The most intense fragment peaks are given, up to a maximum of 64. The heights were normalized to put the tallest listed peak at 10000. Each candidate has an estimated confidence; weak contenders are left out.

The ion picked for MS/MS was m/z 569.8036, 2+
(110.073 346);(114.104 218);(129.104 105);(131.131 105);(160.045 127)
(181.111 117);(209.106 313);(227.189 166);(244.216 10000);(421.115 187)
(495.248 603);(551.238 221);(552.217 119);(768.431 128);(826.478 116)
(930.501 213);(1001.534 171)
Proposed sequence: HALSDETLPR
Confidence in the match: tentative, 60%
Measured neutral mass: 1137.593 Da
Labelled peaks: y8 = 930.501; y9 +A = 1001.534; b2 +HA = 209.106; a2 = 181.111; imm H = 110.073

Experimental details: The sample: material: bacterial cells; medium: meat simulation medium; time: exponential growth phase. Digest: trypsin. Instrument = Q Exactive HF-X; fragmentation = HCD.